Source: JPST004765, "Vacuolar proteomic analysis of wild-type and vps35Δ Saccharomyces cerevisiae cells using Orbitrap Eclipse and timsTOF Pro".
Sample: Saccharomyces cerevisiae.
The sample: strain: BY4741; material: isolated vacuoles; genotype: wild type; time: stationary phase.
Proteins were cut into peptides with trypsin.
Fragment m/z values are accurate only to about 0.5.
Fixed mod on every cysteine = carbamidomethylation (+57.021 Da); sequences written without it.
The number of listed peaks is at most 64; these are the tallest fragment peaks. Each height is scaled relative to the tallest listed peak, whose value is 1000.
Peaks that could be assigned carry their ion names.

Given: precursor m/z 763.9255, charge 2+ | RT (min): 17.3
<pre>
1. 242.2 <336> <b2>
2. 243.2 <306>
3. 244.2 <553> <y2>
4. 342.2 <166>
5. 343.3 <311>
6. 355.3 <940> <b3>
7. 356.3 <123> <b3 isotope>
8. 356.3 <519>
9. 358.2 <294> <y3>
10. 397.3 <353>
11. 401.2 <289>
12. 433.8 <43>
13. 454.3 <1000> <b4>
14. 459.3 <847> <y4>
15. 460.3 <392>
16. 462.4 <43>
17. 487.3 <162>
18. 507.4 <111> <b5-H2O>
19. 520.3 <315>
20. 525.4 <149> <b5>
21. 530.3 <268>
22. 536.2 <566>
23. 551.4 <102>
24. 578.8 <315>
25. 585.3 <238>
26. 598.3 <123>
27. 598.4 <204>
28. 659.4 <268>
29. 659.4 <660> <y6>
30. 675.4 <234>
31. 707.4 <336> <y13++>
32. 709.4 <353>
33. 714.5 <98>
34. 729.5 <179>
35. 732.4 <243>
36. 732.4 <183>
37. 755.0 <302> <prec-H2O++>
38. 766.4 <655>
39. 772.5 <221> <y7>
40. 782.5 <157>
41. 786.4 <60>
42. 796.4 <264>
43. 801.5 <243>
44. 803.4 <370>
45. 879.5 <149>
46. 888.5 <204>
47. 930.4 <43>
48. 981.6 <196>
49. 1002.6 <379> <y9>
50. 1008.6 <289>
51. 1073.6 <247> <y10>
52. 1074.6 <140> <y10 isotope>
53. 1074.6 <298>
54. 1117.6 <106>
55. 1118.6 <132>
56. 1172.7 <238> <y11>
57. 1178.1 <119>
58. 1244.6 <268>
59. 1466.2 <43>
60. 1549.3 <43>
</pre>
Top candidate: IQIVADDLTVTNPK
Match confidence: 0.99
PTMs: none
Calculated monoisotopic mass: 1525.8352 Da
Error: +0.8 ppm
Bonds covered: 10 of 13
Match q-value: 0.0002
Protein: Enolase 1 (ENO1, P00924)
Residues: 316-329
Protein's organism: Saccharomyces cerevisiae
Termini: one end was not made by the enzyme
Order taken from the database: T9-V10, P13-K14